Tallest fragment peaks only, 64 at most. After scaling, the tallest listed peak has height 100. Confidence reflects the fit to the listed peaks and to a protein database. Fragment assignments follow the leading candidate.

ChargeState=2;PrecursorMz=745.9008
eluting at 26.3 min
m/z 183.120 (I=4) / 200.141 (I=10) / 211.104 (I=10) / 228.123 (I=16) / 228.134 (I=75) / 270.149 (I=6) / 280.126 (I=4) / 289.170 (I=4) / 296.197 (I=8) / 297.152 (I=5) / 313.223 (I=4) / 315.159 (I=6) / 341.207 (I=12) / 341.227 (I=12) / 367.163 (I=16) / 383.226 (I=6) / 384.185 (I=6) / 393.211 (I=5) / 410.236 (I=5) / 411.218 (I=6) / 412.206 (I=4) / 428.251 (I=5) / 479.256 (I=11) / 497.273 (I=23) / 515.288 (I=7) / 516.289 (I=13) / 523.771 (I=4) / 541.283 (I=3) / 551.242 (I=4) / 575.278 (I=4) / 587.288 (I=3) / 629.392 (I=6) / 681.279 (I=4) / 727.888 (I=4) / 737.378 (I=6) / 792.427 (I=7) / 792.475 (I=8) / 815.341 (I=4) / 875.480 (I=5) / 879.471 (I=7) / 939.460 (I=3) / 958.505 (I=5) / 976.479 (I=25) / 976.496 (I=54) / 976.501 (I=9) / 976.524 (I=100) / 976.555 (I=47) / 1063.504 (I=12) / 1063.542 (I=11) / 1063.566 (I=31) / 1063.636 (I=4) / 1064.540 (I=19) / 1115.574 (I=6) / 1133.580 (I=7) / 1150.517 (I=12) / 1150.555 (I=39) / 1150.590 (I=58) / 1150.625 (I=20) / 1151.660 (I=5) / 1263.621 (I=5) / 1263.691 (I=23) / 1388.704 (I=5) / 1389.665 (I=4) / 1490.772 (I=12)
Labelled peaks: 289.170 -> y2 | 516.289 -> y4 | 629.392 -> y5 | 792.427 -> y6 | 879.471 -> y7 | 976.524 -> y8 | 1063.542 -> y9 | 1150.590 -> y10 | 1263.691 -> y11 | 228.134 -> b2 | 341.227 -> b3 | 428.251 -> b4 | 515.288 -> b5 | 523.771 -> y9-NH3 2+ | 1133.580 -> y10-NH3 | 211.104 -> b2-NH3 | 410.236 -> b4-H2O | 411.218 -> b4-NH3 | 497.273 -> b5-H2O | 958.505 -> b9-NH3 | 200.141 -> a2 | 313.223 -> a3 | 737.378 -> precursor-NH3 2+ | 575.278 -> internal-PSYIN
Sequence: LNISSPSYINLNR (prob. 99%)
Chemical formula: C65H107N19O21
Matched intensity: 48%
Backbone bonds with an ion: 9 of 12
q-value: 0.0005
Neutral mass: 1489.787 Da
Residues the ladder does not order: L1-N2, N10-L11, N12-R13

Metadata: Biological source: Opisthorchis viverrini. Conditions of this sample: material: 120k extracellular vesicles from adult worm excretory/secretory products; medium: RPMI 1640 with 1% glucose; extract: intravesicular cargo proteins (sonication release); fraction: gel slice 3. Digested with trypsin. Mass spectrometer: TripleTOF 6600.